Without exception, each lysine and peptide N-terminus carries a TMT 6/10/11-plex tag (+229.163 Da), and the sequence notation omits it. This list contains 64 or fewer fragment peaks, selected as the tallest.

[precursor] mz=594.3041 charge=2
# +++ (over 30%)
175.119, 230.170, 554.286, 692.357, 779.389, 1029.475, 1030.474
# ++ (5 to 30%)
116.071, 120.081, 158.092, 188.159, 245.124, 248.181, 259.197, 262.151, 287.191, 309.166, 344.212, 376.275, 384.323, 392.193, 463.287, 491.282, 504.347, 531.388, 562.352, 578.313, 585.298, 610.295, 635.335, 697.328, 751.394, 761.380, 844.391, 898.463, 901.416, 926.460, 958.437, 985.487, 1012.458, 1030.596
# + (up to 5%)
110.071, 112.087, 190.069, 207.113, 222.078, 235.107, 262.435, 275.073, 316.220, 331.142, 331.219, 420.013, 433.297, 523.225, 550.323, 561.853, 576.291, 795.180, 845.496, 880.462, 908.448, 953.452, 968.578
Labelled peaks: 175.119 y1; 262.151 y2; 610.295 y6; 697.328 y7; 844.391 y8; 901.416 y9; 287.191 b1; 344.212 b2; 491.282 b3; 578.313 b4; 635.335 b5; 692.357 b6; 779.389 b7; 926.460 b8; 158.092 y1-NH3; 245.124 y2-NH3; 392.193 y3-NH3; 761.380 b7-H2O; 908.448 b8-H2O; 259.197 a1; 316.220 a2; 463.287 a3; 751.394 a7; 898.463 a8; 585.298 precursor-H2O(2+); 207.113 int FS-CO; 235.107 int FS; 112.087 R-NH3 immonium; 120.081 F immonium; 230.170 tag ion
Peptide matches:
  GGFSGGSFSR 99%
Mods: only the fixed ones
Formula: C49[13C]4H79N14[15N]O16
Calculated monoisotopic mass: 1186.5934 Da
Intensity explained: 55%
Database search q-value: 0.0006

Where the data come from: Source organism: Canis lupus familiaris. Conditions of this sample: strain: MDCK-II. The peptides result from digestion with trypsin. The peptides were measured on Orbitrap Fusion Lumos.